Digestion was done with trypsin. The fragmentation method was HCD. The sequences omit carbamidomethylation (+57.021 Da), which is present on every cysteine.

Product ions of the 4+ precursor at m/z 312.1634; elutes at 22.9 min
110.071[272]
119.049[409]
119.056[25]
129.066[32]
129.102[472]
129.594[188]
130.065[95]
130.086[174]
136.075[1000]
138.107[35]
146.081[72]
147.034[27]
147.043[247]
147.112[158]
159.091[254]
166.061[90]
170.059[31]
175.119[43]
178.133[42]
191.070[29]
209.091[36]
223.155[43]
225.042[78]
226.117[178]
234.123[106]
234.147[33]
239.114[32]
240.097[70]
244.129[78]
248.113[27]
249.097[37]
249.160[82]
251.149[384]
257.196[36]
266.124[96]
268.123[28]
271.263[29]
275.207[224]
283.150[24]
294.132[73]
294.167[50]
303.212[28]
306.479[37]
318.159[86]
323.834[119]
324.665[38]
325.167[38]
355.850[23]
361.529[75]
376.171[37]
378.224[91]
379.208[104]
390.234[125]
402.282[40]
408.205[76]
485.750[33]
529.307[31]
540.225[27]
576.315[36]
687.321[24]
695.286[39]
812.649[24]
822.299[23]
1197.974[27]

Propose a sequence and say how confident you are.
YLHQQWDKK
Conf.: near certain
Alternatives: none found

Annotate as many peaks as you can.
147.11	y_1
275.21	y_2
138.11	y_2^2+
390.23	y_3
576.32	y_4
323.83	y_7^3+
361.53	y_8^3+
129.10	y_1-H2O
130.09	y_1-NH3
257.20	y_2-H2O
129.59	y_2-NH3^2+
408.21	y_6-NH3^2+
249.16	a_2
223.16	internal LH-CO
244.13	internal DK
251.15	internal LH
266.12	internal HQ
379.21	internal LHQ
110.07	imm(H)
136.08	imm(Y)
159.09	imm(W)

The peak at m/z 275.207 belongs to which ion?
The peak at m/z 275.207 comes from y_2, that is, the last 2 residues (KK), charge 1+.

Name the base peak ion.
Assignment for m/z 136.075: imm(Y), i.e. the immonium ion of tyrosine.

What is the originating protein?
DET1- and DDB1-associated protein 1 (DDA1, Q9BW61), residues 58 to 66.